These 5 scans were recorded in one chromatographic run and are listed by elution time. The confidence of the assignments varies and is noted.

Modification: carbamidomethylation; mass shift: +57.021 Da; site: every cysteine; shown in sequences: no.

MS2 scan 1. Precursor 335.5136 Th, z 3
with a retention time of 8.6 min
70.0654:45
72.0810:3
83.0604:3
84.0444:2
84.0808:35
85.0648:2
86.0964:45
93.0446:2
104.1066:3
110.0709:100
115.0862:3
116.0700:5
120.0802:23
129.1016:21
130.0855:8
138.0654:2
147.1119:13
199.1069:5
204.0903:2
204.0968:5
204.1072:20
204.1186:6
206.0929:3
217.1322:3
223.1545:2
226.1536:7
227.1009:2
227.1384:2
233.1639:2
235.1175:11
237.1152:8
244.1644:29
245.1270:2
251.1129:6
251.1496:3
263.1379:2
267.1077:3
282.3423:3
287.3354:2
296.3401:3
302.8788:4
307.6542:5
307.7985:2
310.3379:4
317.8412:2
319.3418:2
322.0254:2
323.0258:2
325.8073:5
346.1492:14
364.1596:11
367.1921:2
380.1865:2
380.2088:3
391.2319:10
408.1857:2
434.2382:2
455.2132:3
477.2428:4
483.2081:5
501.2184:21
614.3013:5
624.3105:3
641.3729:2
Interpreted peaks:
mz,ion
147.1119,y1 +K
244.1644,y2 +P
391.2319,y3 +F
641.3729,y5 +HI
434.2382,y7++ +PE
235.1175,b2 +HP
364.1596,b3 +E
501.2184,b4 +H
251.1129,b4++
614.3013,b5 +I
307.6542,b5++
129.1016,y1-H2O
130.0855,y1-NH3
226.1536,y2-H2O
227.1384,y2-NH3
346.1492,b3-H2O
483.2081,b4-H2O
199.1069,int PE-CO
217.1322,int FP-CO
223.1545,int HI-CO
227.1009,int PE
245.1270,int FP
251.1496,int HI
267.1077,int EH
477.2428,int PEHI
624.3105,int PEHIF
70.0654,imm P
84.0444,imm E-H2O
84.0808,imm K-NH3
86.0964,imm L/I
110.0709,imm H
120.0802,imm F
Candidate sequences:
1. HPEHIFPK (prob. 0.99)
Calculated mass: 1003.5240 Da | Explained intensity: 80%

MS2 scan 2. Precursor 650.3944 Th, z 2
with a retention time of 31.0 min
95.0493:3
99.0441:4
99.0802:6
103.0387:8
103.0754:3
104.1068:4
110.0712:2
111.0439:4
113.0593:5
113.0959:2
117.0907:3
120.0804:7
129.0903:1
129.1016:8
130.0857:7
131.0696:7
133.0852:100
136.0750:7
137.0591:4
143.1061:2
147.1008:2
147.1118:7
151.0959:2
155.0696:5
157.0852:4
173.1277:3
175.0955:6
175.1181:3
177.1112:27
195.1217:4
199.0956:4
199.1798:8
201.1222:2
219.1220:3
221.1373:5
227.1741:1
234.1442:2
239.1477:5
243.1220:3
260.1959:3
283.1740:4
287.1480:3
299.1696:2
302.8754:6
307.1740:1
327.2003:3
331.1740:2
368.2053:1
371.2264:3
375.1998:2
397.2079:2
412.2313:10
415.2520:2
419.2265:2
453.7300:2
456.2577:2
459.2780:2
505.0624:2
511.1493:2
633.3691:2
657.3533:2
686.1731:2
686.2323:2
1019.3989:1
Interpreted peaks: none
Candidate sequences: unidentified

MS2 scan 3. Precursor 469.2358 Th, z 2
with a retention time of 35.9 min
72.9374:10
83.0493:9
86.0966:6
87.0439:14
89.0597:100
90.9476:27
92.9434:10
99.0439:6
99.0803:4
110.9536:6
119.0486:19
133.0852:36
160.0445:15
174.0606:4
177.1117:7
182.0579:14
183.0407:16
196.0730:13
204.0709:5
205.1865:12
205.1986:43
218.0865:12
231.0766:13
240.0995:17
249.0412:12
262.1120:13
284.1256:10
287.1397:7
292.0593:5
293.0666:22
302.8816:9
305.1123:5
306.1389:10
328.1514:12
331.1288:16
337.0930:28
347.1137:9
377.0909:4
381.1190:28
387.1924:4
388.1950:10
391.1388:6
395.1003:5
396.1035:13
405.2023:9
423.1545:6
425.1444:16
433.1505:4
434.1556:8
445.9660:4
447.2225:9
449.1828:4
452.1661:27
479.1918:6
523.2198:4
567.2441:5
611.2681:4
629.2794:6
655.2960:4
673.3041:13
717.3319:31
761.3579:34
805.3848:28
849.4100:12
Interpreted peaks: none
Candidate sequences: unassigned

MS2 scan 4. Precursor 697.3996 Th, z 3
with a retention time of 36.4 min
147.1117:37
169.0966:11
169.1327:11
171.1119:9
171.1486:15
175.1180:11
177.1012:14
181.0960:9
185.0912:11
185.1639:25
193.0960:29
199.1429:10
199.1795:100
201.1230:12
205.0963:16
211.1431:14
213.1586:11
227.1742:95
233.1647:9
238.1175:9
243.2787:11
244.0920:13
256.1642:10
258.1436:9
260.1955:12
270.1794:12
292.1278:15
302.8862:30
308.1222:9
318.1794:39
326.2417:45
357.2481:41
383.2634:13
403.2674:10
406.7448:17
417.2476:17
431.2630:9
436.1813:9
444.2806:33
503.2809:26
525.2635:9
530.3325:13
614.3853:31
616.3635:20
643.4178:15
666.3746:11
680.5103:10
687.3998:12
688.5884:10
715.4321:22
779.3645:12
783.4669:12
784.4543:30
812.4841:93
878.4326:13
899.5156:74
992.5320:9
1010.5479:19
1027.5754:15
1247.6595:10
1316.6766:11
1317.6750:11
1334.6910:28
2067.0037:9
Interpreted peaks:
mz,ion
147.1117,y1 +K
260.1955,y2 +I
357.2481,y3 +P
444.2806,y4 +S
614.3853,y6 +GL
715.4321,y7 +T
812.4841,y8 +P
406.7448,y8++
899.5156,y9 +S
1027.5754,y10 +Q
1247.6595,y12 +GY
1334.6910,y13 +S
227.1742,b2 +LI
326.2417,b3 +V
643.4178,b6 +IGF
270.1794,y5-H2O++
1010.5479,y10-NH3
1316.6766,y13-H2O
199.1795,a2
171.1119,int IG
177.1012,int GF-CO
185.0912,int SP
185.1639,int IV-CO
201.1230,int IS
205.0963,int GF
211.1431,int PI
213.1586,int IV
258.1436,int ISG
292.1278,int YQ
308.1222,int SGY
318.1794,int IGF
383.2634,int IVIG
417.2476,int VIGF
431.2630,int IGFI
436.1813,int SGYQ
1317.6750,y13-H2O M+1
Candidate sequences:
1. LIVIGFISGYQSPTGLSPIK (prob. 0.99)
Calculated mass: 2089.1823 Da | Explained intensity: 71%

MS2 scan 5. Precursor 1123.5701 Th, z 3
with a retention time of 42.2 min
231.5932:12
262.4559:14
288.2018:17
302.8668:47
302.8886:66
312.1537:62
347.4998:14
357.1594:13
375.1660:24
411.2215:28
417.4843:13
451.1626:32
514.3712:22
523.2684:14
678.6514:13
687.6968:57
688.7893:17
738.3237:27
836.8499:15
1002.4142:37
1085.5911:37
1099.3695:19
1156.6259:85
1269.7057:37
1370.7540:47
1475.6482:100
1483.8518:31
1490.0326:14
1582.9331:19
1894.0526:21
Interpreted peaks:
mz,ion
288.2018,y2 +IR
514.3712,y4 +LI
1085.5911,y9
1156.6259,y10 +A
1269.7057,y11 +I
1370.7540,y12 +T
1483.8518,y13 +I
1894.0526,y17
1002.4142,b9
688.7893,b12++ +PYN
1475.6482,b13 +V
738.3237,b13++
312.1537,int VPD
375.1660,int PYN
411.2215,int VPDV
Candidate sequences:
1. ATM(+15.99)ESHLDTPYNVPDVVITIANNDIDLIIR (prob. 0.90)
Calculated mass: 3367.6970 Da | Explained intensity: 62%

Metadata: Material from Mus musculus was analysed. Recorded for this sample: genotype: wild type; treatment: anti-DBT antibody pull-down. Digestion of the proteins employed trypsin. Instrument: Q Exactive (fragmentation by HCD).